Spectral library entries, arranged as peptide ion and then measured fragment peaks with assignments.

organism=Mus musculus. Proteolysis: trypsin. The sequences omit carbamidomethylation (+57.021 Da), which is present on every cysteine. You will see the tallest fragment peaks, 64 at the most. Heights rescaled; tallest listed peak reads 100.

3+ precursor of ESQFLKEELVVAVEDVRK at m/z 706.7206
```
101.071; 18 [imm. Q]
102.055; 10 [a1]
110.071; 15
120.081; 31 [imm. F]
129.102; 26 [y1-H2O]
136.076; 40
143.118; 23 [internal-VA-CO]
147.113; 9 [y1]
159.091; 7
171.113; 15 [internal-VA]
171.149; 6
175.119; 12
185.165; 7 [internal-LV-CO]
199.071; 6 [b2-H2O]
199.180; 8
200.139; 15
201.123; 14 [internal-VE-CO]
213.159; 7 [internal-LV]
227.174; 6
228.135; 13
229.118; 11 [internal-VE]
242.150; 8
274.187; 10
309.118; 6
327.129; 15 [b3-H2O]
345.140; 6 [b3]
373.214; 17 [y6^2]
402.282; 54 [y3]
408.732; 19 [y7^2]
458.268; 16 [y8^2]
474.197; 12 [b4-H2O]
492.208; 10 [b4]
496.238; 8 [b8^2]
500.273; 15 [internal-LKEE]
517.310; 19 [y4]
538.785; 8
552.780; 10 [b9^2]
587.274; 10
599.340; 20
602.311; 10 [b10^2]
605.292; 13 [b5]
613.354; 6
617.328; 8
646.352; 55 [y5]
688.360; 10
712.423; 8
745.419; 63 [y6]
765.346; 7
787.434; 9
816.456; 100 [y7]
818.447; 6
844.423; 6 [b7-H2O]
915.526; 62 [y8]
973.456; 11 [b8-H2O]
975.500; 6
976.475; 6
991.472; 28 [b8]
994.458; 7
1014.594; 12 [y9]
1086.541; 11 [b9-H2O]
1104.558; 43 [b9]
1185.611; 8 [b10-H2O]
1187.548; 6
1203.625; 24 [b10]
```
How sure: almost certain

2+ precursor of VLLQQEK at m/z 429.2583
```
101.071; 6 [imm. Q]
102.055; 8 [imm. E]
110.071; 13
120.081; 18
129.066; 6
129.102; 55 [y1-H2O]
130.086; 9 [y1-NH3]
131.118; 3
136.076; 12
143.118; 17
147.113; 13 [y1]
149.045; 10
155.081; 4
157.097; 12
158.092; 5
167.056; 14
171.113; 3
173.093; 6
173.128; 19
175.119; 19
183.112; 3
185.165; 41 [a2]
199.180; 7
201.087; 8
201.123; 4
207.112; 4
213.160; 14 [b2]
225.043; 4
225.123; 3
226.154; 3
228.134; 4
240.099; 4
240.134; 3
241.081; 3
242.150; 7
244.165; 18
258.108; 3
258.145; 4 [y2-H2O]
276.156; 4 [y2]
303.177; 4
341.018; 14
342.998; 3
359.028; 100
365.148; 4
370.209; 4 [internal-LQQ]
386.207; 5 [y3-H2O]
387.188; 8 [y3-NH3]
390.210; 11
404.214; 7 [y3]
416.260; 5
420.682; 3
503.293; 17
514.261; 5 [y4-H2O]
515.245; 8 [y4-NH3]
532.273; 8 [y4]
545.305; 3
632.320; 14
645.356; 42 [y5]
686.346; 9
703.373; 28
721.362; 3
722.365; 5
745.381; 3
758.441; 16 [y6]
```
How sure: almost certain